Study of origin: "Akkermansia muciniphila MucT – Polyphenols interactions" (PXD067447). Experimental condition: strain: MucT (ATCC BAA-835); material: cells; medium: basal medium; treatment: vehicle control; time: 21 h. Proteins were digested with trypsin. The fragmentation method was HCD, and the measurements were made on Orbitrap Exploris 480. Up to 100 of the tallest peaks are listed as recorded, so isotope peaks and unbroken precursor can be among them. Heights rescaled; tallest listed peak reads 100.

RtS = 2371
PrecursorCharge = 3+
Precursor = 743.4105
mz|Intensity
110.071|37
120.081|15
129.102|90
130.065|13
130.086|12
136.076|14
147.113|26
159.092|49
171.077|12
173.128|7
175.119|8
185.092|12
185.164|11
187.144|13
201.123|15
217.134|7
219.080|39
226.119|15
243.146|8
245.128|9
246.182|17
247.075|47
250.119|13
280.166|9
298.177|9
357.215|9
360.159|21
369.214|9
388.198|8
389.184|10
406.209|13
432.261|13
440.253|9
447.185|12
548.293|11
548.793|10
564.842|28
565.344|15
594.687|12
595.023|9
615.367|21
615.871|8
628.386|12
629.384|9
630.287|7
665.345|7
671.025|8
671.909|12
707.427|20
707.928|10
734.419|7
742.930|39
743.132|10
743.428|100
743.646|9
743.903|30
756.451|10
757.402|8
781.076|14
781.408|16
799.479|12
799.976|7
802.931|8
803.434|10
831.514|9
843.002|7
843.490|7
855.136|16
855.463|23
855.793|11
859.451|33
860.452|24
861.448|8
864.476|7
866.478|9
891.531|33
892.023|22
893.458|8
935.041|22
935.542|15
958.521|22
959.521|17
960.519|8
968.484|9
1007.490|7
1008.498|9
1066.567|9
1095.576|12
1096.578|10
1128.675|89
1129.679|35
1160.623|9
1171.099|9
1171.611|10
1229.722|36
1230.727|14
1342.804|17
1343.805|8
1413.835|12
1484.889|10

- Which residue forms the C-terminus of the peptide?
  Arginine (R)

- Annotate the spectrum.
  y1+ at 175.119 | y7+ at 831.514 | y10+ at 1128.675 | y10++ at 564.842 | y11+ at 1229.722 | y11++ at 615.367 | y12+ at 1342.804 | y12++ at 671.909 | y13+ at 1413.835 | y13++ at 707.427 | y14+ at 1484.889 | y15++ at 799.479 | y16++ at 843.002 | y17++ at 891.531 | y18++ at 935.041 | b2+ at 247.075 | b3+ at 360.159 | b4+ at 447.185 | y6-NH3++ at 357.215 | y14-NH3++ at 734.419 | a2+ at 219.080 | internal-ISP-H2O at 280.166 | internal-ISP at 298.177 | internal-PSIA at 369.214 | internal-PSIAA at 440.253 | y10++ iso1 at 565.344 | y11++ iso1 at 615.871 | y13++ iso1 at 707.928 | y15++ iso1 at 799.976 | y18++ iso1 at 935.542 | y10+ iso1 at 1129.679 | y11+ iso1 at 1230.727 | y12+ iso1 at 1343.805

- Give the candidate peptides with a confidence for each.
  * DMISPSIAALTPSLTLKVTNR 0.90
Likely co-fragmented peptide: KNYPFLEDHNIKFLIHVCGAPVWVK (4+, m/z 742.65): y1+ at 147.113 | b2+ at 243.146 | y2+ at 246.182 | b3+ at 406.209 | y3+ at 432.261 | y5+ at 628.386 | y8+ at 859.451 | y9+ at 958.521 | b8+ at 1007.490 | y10+ at 1095.576